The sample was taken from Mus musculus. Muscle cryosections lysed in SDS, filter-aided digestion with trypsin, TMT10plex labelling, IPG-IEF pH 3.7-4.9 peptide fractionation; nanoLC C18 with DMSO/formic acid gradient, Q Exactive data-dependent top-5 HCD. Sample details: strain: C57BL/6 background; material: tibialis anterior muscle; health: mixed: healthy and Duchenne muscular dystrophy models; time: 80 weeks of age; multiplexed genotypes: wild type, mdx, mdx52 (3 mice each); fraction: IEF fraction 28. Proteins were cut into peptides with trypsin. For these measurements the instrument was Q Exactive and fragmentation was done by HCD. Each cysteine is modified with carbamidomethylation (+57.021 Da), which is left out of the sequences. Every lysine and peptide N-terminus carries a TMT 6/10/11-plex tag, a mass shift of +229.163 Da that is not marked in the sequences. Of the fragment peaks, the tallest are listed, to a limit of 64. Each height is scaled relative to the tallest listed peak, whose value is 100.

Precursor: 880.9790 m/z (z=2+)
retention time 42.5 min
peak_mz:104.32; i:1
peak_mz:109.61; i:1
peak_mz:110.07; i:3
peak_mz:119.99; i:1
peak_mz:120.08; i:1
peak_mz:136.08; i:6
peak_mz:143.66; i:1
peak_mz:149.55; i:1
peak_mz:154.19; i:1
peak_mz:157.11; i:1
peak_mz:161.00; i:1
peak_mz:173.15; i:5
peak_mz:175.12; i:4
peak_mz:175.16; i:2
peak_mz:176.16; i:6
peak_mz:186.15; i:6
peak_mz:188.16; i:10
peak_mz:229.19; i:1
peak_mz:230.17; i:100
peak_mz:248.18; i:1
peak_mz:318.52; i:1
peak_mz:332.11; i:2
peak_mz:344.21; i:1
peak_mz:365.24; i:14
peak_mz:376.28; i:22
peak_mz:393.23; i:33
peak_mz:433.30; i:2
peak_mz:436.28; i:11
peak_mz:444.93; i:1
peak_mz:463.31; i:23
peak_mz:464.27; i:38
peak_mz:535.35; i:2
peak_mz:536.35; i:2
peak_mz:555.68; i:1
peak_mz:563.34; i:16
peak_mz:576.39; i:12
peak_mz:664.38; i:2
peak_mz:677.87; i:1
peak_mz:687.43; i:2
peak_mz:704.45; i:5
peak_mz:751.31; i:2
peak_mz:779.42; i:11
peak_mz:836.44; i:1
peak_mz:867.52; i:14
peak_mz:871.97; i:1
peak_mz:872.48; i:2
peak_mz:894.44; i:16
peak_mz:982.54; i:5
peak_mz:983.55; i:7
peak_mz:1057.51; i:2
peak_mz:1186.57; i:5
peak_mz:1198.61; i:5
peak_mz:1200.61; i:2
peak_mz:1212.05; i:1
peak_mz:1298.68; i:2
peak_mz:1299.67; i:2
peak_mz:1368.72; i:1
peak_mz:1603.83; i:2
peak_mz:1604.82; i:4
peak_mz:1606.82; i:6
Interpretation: YAVTDDYQLSK
How sure: 0.99
Also possible: nothing close
Modified residues: only the fixed ones
Molecular formula: C74[13C]8H127N15[15N]2O25
Calculated monoisotopic mass: 1759.9398 Da
Explained intensity: 79%
Backbone bonds with an ion: 10 of 10
Species: Mus musculus
Order taken from the database: none
Peak identities: 230.17: whole tag, 464.27: b2, 393.23: b1, 463.31: y2, 376.28: y1, 894.44: b6, 563.34: b3, 365.24: a1, 867.52: y5, 576.39: y3, 779.42: b5, 436.28: a2, 136.08: Imm-Y, 704.45: y4, 1198.61: y8, 982.54: y6, 535.35: a3, 664.38: b4, 332.11: int(TDD), 1057.51: b7, 872.48: prec-H2O²⁺ M+1, 687.43: y4-NH3, 1368.72: y10, 871.97: prec-H2O²⁺